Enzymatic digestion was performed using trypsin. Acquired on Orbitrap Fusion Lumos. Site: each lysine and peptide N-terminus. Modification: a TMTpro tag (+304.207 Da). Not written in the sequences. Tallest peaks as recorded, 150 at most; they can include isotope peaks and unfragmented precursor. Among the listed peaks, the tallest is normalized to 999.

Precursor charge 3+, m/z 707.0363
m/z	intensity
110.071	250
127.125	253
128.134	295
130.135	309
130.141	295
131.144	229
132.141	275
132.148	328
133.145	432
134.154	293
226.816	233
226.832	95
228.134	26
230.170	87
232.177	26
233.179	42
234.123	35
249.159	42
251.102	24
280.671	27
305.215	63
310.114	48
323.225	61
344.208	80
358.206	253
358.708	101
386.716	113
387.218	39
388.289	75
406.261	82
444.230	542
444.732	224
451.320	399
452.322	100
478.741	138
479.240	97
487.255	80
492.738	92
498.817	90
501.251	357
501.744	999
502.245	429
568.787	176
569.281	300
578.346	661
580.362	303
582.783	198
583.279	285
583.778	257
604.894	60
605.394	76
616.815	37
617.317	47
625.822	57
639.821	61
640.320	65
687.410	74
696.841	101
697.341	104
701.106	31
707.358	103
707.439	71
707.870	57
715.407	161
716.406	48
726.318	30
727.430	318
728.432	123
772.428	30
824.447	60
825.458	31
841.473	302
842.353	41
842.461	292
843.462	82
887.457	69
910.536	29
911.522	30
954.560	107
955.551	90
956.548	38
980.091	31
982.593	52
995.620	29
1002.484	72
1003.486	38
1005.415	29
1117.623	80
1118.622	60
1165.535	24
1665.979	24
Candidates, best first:
1. TTAHGDN(deam)YINFEK (almost certain, 99%)
Chemical formula: C82[13C]14H145N19[15N]4O30
Calculated monoisotopic mass: 2118.0879 Da
Precursor mass error: -0.4 ppm
Backbone bonds with an ion: 11 of 12
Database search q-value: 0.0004
Source protein: Cytochrome c oxidase subunit 1 (ctaD, Q6MR14)
Residues: 4-16
Species: Bdellovibrio bacteriovorus
Observed mass: 2118.087 Da
Residues whose order the peaks leave open: T2-A3
Peak assignments: y1 = 451.320, y2 = 580.362, y3 = 727.430, y4 = 841.473, y5 = 954.560, y6 = 1117.623, b1 = 406.261, b3 = 578.346, b4 = 715.407, b4++ = 358.206, b5 = 772.428, b5++ = 386.716, b6 = 887.457, b6++ = 444.230, b7 = 1002.484, b7++ = 501.744, b8 = 1165.535, b8++ = 583.279, b9++ = 639.821, b10++ = 696.841, y4-NH3 = 824.447, b7-H2O++ = 492.738, a4 = 687.410, internal IN = 228.134, internal HGD = 310.114, immonium H = 110.071, intact tag = 305.215, reporter ion = 127.125, reporter ion = 128.134, reporter ion = 130.135, reporter ion = 130.141, reporter ion = 131.144, reporter ion = 132.141, reporter ion = 132.148, reporter ion = 133.145, reporter ion = 134.154, b4++ isotope = 358.708, b5++ isotope = 387.218, b6++ isotope = 444.732, y1 isotope = 452.322, b7++ isotope = 502.245, b8++ isotope = 583.778, b9++ isotope = 640.320, b10++ isotope = 697.341, b4 isotope = 716.406, y3 isotope = 728.432, b7 isotope = 1003.486, y6 isotope = 1118.622